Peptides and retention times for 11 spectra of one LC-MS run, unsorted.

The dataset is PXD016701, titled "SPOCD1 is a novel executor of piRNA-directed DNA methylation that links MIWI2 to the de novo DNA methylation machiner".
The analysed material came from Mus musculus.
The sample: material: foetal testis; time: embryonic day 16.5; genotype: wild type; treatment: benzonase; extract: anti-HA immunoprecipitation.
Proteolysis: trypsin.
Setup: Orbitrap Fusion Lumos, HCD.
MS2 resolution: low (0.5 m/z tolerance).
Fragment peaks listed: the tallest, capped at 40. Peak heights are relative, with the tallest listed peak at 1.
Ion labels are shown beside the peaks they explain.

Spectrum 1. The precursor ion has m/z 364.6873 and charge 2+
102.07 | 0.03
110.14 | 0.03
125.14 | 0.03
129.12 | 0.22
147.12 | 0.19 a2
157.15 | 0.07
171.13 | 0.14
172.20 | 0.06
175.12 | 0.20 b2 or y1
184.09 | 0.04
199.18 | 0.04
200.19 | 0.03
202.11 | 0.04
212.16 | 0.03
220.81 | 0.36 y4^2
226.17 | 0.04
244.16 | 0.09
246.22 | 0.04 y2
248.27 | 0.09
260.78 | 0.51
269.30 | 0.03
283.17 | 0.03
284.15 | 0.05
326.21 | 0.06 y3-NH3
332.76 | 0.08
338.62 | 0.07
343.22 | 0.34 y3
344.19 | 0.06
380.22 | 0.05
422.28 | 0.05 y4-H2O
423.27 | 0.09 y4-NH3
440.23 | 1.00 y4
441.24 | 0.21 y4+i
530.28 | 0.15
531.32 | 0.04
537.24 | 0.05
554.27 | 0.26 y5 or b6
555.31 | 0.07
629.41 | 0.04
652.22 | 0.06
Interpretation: SSNPPAR [very high, 98%]
RT (min): 25.3

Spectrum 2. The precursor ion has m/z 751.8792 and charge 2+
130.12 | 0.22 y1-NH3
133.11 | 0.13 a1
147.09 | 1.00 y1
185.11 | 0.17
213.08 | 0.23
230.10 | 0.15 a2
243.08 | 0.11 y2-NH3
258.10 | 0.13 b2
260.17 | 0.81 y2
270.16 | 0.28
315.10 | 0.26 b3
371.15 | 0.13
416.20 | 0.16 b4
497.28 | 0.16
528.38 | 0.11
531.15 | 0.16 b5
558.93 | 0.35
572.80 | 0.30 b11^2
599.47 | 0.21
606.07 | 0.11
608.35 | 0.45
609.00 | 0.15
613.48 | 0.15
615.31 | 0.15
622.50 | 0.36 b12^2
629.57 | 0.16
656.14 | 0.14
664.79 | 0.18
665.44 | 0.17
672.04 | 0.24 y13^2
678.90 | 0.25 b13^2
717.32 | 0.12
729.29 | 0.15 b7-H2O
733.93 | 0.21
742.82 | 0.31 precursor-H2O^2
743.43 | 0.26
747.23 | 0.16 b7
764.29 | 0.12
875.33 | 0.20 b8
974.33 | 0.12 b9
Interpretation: C(cam)PGTDSEKVGLVLQ [very high, 99%]
RT (min): 77.6

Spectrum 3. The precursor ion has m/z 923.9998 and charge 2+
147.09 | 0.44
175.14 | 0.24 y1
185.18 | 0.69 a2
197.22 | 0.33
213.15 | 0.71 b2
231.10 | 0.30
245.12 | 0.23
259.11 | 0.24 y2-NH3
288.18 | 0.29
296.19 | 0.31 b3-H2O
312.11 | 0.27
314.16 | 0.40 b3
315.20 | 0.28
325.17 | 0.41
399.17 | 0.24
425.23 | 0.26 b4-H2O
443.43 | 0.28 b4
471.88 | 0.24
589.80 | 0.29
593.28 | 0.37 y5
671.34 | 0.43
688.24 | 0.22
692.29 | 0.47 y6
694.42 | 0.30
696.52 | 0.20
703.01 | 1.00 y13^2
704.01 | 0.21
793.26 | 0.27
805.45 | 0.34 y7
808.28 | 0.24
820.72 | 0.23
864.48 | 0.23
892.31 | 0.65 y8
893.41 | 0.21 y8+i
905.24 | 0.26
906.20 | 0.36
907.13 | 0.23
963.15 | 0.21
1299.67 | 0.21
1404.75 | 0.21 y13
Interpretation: VLTEPVQSTSLVGM(ox)LTR [very high, 99%]
RT (min): 95.6

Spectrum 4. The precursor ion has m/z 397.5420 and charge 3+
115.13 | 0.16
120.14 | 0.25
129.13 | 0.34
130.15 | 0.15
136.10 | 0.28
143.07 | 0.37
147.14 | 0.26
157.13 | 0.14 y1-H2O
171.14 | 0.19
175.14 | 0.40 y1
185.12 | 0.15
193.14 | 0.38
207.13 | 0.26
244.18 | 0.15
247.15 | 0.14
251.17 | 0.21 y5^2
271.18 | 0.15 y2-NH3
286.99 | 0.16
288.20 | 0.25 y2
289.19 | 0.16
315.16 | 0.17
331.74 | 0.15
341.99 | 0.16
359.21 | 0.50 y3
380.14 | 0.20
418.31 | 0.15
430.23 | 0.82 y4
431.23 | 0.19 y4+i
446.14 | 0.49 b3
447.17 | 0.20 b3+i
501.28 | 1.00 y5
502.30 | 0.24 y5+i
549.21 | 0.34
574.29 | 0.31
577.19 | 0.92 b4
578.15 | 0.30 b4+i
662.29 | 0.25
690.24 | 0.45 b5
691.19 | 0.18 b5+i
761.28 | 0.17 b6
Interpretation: C(cam)REMLAAALR [very high, 99%]
RT (min): 58.4

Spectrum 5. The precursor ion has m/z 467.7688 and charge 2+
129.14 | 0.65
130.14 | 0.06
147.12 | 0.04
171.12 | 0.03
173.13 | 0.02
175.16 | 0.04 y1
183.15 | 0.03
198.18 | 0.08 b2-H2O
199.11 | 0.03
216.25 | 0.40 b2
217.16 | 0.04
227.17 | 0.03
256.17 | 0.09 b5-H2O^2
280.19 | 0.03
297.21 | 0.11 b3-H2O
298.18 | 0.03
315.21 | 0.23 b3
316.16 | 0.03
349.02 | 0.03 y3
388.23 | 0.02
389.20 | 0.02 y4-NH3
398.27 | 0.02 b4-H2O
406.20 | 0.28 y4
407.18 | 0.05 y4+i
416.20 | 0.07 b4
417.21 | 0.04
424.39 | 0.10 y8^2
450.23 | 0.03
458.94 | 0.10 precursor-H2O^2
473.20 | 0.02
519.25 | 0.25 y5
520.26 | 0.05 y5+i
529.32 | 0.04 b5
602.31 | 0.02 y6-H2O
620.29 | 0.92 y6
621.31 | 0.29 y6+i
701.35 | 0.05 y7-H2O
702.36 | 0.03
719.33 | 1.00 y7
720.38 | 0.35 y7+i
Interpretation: SKVTLGSSR [very high, 99%]
RT (min): 31.1

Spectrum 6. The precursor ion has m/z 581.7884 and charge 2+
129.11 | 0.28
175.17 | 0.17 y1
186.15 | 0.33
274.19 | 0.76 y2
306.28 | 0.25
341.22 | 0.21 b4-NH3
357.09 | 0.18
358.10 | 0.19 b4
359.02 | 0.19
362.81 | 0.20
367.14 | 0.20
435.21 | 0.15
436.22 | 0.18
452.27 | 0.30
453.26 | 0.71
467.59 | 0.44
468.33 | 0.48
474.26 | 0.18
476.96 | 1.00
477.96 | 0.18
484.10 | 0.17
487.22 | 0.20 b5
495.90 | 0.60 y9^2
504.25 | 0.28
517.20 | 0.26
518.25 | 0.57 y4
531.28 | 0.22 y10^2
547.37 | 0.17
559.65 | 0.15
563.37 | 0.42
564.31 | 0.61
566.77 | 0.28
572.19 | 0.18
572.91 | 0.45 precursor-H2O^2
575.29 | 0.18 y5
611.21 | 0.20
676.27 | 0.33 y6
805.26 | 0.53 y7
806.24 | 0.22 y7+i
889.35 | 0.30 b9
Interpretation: TAGKETGEDVR [very high, 99%]
RT (min): 27.6

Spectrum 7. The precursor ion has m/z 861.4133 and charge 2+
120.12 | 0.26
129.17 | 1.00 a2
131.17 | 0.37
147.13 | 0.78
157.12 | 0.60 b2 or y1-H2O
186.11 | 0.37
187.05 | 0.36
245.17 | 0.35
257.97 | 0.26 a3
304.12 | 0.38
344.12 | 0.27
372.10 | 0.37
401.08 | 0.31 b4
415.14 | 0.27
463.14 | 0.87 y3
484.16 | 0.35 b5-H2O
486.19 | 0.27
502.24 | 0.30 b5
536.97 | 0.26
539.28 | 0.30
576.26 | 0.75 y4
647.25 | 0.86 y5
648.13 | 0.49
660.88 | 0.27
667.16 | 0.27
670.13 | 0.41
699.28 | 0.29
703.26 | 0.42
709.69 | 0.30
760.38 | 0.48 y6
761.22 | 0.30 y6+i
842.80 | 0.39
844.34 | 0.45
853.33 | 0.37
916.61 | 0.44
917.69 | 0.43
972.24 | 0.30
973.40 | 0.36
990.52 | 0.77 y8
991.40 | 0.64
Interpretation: GVEDTMVETIALC(cam)QR [very high, 99%]
RT (min): 99.6

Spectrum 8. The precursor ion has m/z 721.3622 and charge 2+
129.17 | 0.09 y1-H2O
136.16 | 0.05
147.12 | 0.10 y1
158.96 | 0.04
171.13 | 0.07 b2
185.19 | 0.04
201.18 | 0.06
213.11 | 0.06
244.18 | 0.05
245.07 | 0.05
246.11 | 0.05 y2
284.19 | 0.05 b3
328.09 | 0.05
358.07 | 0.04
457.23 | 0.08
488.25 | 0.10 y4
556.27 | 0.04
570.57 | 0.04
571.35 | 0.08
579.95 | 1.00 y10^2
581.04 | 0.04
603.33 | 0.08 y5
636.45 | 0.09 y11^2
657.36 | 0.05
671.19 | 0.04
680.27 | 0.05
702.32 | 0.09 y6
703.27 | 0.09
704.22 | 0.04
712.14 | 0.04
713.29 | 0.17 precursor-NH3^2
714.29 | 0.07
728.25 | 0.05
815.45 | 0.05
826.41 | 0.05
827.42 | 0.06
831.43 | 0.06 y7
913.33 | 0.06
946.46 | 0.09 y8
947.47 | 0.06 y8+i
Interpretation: LGLPDDEVDNQVK [very high, 99%]
RT (min): 74.9

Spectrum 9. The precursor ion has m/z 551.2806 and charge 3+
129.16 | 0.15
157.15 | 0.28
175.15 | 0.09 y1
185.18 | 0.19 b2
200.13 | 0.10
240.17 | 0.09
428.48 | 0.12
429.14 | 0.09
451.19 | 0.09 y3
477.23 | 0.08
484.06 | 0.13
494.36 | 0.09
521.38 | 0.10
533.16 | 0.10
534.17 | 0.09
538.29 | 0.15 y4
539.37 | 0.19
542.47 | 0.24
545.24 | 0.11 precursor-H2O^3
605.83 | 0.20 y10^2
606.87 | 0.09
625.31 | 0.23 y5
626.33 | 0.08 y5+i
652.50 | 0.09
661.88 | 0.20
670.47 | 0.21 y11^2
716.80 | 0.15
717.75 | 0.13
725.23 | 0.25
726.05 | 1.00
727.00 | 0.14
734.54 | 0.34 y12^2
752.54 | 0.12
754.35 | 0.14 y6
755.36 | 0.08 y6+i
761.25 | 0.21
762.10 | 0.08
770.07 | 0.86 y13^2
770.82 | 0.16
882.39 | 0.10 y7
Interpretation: IAQEKAEQESSLYR [very high, 99%]
RT (min): 46.9

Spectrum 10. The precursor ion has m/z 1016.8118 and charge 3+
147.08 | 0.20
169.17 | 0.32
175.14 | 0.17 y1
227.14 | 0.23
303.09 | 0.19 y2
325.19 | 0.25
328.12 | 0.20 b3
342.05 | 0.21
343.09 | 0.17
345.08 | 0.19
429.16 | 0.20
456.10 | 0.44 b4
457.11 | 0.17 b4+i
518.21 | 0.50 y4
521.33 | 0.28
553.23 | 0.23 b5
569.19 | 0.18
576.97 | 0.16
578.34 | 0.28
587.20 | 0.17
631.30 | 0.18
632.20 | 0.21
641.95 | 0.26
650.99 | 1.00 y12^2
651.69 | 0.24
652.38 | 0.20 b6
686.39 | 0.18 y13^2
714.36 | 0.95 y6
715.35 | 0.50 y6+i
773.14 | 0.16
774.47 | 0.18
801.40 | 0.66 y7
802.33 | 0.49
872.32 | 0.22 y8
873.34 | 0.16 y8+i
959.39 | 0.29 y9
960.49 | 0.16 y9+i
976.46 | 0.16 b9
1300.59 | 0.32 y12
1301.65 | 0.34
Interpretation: (pyro)-QSEQPVKPVGPVM(ox)DDAAPEDSASPVSQQR [very high, 99%]
RT (min): 76.5

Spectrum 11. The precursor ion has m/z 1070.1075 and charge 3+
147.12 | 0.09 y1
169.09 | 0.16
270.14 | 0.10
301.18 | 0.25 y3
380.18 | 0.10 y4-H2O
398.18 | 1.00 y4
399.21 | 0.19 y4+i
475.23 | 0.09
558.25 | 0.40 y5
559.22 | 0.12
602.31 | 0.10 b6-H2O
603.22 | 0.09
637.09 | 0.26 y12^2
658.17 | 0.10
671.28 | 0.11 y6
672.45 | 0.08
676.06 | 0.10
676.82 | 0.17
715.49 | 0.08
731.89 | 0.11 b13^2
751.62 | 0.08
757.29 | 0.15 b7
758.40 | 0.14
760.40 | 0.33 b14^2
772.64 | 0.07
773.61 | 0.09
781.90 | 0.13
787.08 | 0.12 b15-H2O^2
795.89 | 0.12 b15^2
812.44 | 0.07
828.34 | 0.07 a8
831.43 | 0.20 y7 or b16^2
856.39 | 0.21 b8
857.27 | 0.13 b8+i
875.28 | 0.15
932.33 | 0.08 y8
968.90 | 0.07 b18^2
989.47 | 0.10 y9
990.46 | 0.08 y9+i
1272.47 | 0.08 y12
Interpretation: FGPSC(cam)AHVC(cam)TC(cam)GQGAAC(cam)DPVSGTC(cam)IC(cam)PPGK [very high, 99%]
RT (min): 75.2